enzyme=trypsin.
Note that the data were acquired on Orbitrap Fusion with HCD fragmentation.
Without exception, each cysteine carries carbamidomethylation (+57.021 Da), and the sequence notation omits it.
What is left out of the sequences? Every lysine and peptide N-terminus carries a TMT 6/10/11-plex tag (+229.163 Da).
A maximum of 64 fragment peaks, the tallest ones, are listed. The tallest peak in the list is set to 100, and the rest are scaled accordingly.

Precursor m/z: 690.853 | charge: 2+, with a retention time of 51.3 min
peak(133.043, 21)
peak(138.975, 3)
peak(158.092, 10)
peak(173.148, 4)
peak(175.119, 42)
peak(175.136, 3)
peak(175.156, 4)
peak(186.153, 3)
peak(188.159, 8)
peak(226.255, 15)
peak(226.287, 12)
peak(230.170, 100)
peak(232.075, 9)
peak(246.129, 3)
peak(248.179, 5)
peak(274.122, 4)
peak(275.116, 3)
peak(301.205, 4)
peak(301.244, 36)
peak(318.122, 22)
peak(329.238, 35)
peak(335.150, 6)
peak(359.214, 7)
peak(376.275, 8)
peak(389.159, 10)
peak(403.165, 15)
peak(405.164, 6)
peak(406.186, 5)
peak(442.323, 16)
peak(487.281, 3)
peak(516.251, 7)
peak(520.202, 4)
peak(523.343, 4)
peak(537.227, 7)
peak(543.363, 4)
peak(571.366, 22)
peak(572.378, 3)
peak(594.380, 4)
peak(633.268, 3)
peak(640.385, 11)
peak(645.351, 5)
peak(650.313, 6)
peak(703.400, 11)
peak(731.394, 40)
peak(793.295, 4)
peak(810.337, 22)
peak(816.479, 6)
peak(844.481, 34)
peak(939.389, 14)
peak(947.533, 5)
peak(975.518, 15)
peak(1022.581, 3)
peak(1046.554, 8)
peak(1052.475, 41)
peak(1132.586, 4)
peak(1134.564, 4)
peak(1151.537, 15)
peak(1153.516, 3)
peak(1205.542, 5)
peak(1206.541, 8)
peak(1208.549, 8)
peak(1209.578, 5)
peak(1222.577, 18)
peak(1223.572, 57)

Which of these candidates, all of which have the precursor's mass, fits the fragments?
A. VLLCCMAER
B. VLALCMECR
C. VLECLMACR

C fits best.

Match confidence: very high, 99%
Fragment matches: 175.119 (y1) | 335.150 (y2) | 406.186 (y3) | 537.227 (y4) | 650.313 (y5) | 810.337 (y6) | 939.389 (y7) | 1052.475 (y8) | 329.238 (b1) | 442.323 (b2) | 571.366 (b3) | 731.394 (b4) | 844.481 (b5) | 975.518 (b6) | 1046.554 (b7) | 158.092 (y1-NH3) | 318.122 (y2-NH3) | 389.159 (y3-NH3) | 520.202 (y4-NH3) | 301.244 (a1) | 543.363 (a3) | 703.400 (a4) | 232.075 (int AC) | 246.129 (int CL-CO) | 274.122 (int CL) | 403.165 (int LEC) | 405.164 (int CLM) | 516.251 (int LECL) | 133.043 (imm. C(cam)) | 230.170 (intact tag)